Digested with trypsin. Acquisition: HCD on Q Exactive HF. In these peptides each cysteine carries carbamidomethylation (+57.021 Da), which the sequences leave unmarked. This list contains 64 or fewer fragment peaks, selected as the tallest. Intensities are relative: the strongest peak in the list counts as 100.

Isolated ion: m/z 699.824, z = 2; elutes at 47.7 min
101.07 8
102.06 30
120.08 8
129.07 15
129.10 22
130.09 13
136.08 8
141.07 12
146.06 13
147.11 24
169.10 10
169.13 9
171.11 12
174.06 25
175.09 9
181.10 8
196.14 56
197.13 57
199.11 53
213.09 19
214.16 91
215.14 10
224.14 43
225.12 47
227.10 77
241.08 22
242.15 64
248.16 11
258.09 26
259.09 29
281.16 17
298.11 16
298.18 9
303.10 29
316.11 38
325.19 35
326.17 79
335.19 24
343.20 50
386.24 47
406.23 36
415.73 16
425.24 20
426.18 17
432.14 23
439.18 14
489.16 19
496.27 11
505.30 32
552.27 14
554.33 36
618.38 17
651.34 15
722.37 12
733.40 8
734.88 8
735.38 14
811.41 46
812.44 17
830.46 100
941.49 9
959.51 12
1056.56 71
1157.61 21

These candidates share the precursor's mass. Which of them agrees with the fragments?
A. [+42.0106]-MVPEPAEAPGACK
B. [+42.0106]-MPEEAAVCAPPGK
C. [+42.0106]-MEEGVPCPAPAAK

Which one? C, [+42.0106]-MEEGVPCPAPAAK. The counts of b and y ions that match are 2 for A, 2 for B and 8 for C.

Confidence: 99%
Peak annotations: y1 at 147.11; y4 at 386.24; y6 at 554.33; y8 at 811.41; b1 at 174.06; b2 at 303.10; b3 at 432.14; b4 at 489.16; y1-18 at 129.10; y1-17 at 130.09; a1 at 146.06; imm(E) at 102.06
Further peaks fit a co-eluting peptide: QLTPEPDIVASTK (2+, m/z 699.88): b2 at 242.15; y2 at 248.16; y3 at 335.19; b3 at 343.20; y4 at 406.23; y5 at 505.30; y6 at 618.38; y8 at 830.46; y9 at 959.51; y10 at 1056.56; y11 at 1157.61